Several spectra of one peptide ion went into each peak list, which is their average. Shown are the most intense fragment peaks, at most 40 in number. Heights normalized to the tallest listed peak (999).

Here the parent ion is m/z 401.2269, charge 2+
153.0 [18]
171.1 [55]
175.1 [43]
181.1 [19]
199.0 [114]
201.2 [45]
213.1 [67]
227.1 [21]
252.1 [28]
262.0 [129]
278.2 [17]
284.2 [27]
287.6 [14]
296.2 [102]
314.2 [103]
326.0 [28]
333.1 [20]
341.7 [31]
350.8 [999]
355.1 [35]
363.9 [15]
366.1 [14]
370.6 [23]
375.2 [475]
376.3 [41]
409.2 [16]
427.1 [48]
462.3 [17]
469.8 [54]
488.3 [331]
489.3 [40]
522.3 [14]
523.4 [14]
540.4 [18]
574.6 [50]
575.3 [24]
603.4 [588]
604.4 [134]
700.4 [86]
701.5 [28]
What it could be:
  TPDILSR	99%
Elemental formula: C34H60N10O12 | Explained intensity: 84% | Bond coverage: 6 of 6 | From protein: Heat shock protein sti1 homolog (sti1, Q9USI5) | Protein positions: 371-377 | Species: Schizosaccharomyces pombe
What each peak is:
- a2, 171.1
- y1, 175.1
- b2, 199.0
- y2, 262.0
- b3-18, 296.2
- b3, 314.2
- y6^2, 350.8
- y3, 375.2
- y3+i, 376.3
- b4, 427.1
- y4, 488.3
- y4+i, 489.3
- y5, 603.4
- y5+i, 604.4
- y6, 700.4
- y6+i, 701.5

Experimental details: The sample material stems from Schizosaccharomyces pombe. The peptide ions were fragmented by CID. The fragment scans are low resolution (about ±0.5 m/z).